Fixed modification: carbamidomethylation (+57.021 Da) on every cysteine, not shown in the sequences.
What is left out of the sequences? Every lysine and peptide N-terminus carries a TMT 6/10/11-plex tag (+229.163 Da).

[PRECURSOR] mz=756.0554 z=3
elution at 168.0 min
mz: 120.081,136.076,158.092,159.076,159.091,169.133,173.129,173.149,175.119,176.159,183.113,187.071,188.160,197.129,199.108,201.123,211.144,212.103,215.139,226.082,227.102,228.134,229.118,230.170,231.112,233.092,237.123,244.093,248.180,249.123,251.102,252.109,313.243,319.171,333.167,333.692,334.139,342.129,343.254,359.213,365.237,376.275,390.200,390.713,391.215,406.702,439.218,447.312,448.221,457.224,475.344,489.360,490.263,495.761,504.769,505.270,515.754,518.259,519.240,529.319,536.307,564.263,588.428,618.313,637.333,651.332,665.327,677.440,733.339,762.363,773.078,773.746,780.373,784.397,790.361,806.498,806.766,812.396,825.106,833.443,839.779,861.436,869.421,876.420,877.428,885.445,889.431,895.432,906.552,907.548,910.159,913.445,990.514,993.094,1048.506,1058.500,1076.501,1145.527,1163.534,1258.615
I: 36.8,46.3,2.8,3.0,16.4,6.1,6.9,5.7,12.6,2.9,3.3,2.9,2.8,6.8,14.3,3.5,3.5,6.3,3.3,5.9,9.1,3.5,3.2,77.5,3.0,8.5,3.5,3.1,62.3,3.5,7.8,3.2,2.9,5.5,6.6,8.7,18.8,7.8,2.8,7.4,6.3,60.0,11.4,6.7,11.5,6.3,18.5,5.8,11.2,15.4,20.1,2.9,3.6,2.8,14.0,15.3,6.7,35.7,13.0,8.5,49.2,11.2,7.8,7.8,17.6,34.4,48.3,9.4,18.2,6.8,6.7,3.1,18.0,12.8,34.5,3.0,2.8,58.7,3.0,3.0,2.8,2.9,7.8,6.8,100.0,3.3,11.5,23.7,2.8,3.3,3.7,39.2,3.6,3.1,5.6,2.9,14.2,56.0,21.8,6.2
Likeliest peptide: CQFFTYSLLPEDCK
Estimated confidence: 0.90
PTMs: only the fixed ones
Mass error: +10.1 ppm
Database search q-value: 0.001
Source protein: Plasma kallikrein (KLKB1, P03952)
Position in protein: 328-341
Stretches of unproven order: none
Explained peaks:
- 120.08: imm. F
- 136.08: imm. Y
- 173.13: internal-SL-CO
- 183.11: internal-SL-H2O
- 199.11: internal-PE-CO
- 201.12: internal-SL
- 211.14: internal-LP
- 227.10: internal-PE
- 230.17: intact tag
- 231.11: internal-FT-H2O
- 233.09: internal-YS-H2O
- 249.12: internal-FT
- 251.10: internal-YS
- 342.13: internal-PED
- 376.28: y1
- 390.20: b1
- 439.22: y5++
- 490.26: a2
- 495.76: y6++
- 518.26: b2
- 536.31: y2
- 637.33: a3
- 651.33: y3
- 665.33: b3
- 762.36: y4-H2O
- 780.37: y4
- 784.40: a4
- 812.40: b4
- 877.43: y5
- 885.45: a5
- 895.43: b5-H2O
- 913.45: b5
- 990.51: y6
- 1048.51: a6
- 1058.50: b6-H2O
- 1076.50: b6
- 1145.53: b7-H2O
- 1163.53: b7
- 1258.62: b8-H2O

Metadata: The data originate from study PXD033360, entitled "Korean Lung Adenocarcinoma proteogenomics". The material is from Homo sapiens. Recorded for this sample: material: lung tissue; clinical group: never-smoker lung adenocarcinoma without EGFR or ALK alteration; extract: tryptic peptides, high-pH reversed-phase fraction, global proteome; fraction: 11. Proteins were digested with trypsin. MS2 spectra: HCD, acquired on Q Exactive.